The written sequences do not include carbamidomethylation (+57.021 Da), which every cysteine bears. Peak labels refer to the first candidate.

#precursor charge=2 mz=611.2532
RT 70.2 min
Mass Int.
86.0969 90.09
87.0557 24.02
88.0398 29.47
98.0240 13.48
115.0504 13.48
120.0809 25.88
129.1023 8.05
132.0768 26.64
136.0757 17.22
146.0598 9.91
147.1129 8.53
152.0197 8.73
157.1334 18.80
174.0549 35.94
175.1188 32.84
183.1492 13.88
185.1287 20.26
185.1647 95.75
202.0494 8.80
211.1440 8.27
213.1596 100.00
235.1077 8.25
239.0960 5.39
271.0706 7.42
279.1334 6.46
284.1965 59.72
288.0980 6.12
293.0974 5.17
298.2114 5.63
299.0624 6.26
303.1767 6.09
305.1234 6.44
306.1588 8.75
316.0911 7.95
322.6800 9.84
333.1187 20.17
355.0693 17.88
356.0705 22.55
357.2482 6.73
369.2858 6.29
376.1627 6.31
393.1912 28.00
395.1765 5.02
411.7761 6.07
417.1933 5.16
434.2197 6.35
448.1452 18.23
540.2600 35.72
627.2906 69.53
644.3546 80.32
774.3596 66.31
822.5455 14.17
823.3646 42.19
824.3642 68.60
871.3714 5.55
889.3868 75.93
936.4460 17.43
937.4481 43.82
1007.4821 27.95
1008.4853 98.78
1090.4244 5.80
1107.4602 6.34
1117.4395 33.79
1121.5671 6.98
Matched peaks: y1 +R at 175.1188; y2 +M at 306.1588; y3 +S at 393.1912; y4 +F at 540.2600; y5 +S at 627.2906; y6 +F at 774.3596; y7 +D at 889.3868; y8 +W[+31.9898] at 1107.4602; b2 +NW[+31.9898] at 333.1187; b3 +D at 448.1452; y3-NH3 at 376.1627; y7-H2O at 871.3714; y8-NH3 at 1090.4244; b2-NH3 at 316.0911; a1 at 87.0557; a2 at 305.1234; imm(D) at 88.0398; imm(F) at 120.0809
Top candidate: NW[+31.9898]DFSFSMR
Probability correct: 0.90
Modified residues: dioxidation on W2
Elemental formula: C54H72N14O17S
Mass error: -0.2 ppm
Share of listed intensity explained: 29%
Cleavages seen: 8 of 8
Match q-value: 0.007
Source protein: Outer membrane protein (PBR_0332, D8DXY3)
Protein positions: 890-898
Species: Segatella baroniae
Residues whose order the peaks leave open: none

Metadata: The sample comes from Segatella baroniae B14. Conditions of this sample: strain: B14; material: cells; medium: M2-B. Protein digestion was performed with trypsin. How were the spectra acquired? On Q Exactive HF, using HCD.